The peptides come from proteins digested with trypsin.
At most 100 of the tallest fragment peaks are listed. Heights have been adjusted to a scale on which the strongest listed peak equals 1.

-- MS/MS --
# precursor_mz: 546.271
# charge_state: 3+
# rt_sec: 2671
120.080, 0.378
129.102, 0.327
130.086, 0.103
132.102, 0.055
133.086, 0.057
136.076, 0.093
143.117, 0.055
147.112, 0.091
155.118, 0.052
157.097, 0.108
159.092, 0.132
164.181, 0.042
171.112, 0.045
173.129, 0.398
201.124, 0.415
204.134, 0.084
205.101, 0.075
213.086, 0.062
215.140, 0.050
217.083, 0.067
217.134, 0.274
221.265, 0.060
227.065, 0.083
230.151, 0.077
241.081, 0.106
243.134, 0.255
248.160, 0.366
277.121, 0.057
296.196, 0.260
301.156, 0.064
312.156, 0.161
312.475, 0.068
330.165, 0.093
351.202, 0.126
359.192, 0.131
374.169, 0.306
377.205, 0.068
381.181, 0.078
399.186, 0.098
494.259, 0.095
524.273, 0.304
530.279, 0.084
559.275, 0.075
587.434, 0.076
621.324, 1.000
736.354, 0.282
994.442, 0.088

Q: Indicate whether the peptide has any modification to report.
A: Negative.

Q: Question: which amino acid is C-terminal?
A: K, lysine.

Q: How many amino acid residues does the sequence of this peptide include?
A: 14 residues long.

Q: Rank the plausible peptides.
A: LSLESLEEDPFETK
Match probability: 99%

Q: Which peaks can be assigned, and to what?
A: 120.080 [F immonium] | 129.102 [y1-H2O] | 130.086 [y1-NH3] | 147.112 [y1] | 173.129 [a2] | 201.124 [b2] | 213.086 [int DP] | 215.140 [int LE-CO] | 217.083 [int ES] | 230.151 [y2-H2O] | 243.134 [int LE] | 248.160 [y2] | 277.121 [int FE] | 296.196 [b3-H2O] | 312.156 [int SLE-H2O] | 330.165 [int SLE] | 359.192 [y3-H2O] | 374.169 [int PFE] | 377.205 [y3] | 524.273 [y4] | 530.279 [b5] | 621.324 [y5] | 736.354 [y6] | 994.442 [y8]